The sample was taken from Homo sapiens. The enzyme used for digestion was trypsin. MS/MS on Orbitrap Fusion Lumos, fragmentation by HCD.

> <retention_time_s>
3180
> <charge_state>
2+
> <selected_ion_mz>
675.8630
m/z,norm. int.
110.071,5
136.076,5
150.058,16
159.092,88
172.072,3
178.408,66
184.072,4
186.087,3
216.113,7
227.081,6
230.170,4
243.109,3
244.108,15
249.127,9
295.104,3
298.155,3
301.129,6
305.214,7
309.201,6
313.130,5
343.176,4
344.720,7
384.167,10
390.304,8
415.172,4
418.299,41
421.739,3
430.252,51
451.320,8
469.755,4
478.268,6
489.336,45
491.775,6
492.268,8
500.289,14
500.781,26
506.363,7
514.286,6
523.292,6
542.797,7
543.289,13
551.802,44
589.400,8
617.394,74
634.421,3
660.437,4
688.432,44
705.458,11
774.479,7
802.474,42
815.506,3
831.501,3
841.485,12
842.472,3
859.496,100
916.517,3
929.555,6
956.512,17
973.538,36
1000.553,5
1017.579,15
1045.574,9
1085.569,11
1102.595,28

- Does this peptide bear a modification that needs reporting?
  Yes. The peptide carries the following: a TMTpro tag on the N-terminus.

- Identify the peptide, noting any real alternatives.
  [TMTpro]-LAQANGWGVM (0.99)

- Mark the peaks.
  150.06,y_1
159.09,imm(W)
172.07,int NG
186.09,int AN
216.11,int GW-CO
243.11,int ANG
244.11,int GW
249.13,y_2
301.13,int GWG
305.21,whole tag
343.18,int WGV
390.30,a_1
415.17,int NGWG
418.30,b_1
489.34,b_2
589.40,a_3
617.39,b_3
660.44,a_4
688.43,b_4
774.48,a_5
802.47,b_5
831.50,a_6
841.49,b_6-H2O
842.47,b_6-NH3
859.50,b_6
1017.58,a_7
1045.57,b_7
1085.57,b_8-NH3
1102.60,b_8

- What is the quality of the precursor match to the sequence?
  The theoretical value, m/z 675.8616, yields a relative error of +2.1 ppm.

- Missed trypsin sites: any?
  Missed cleavages: none.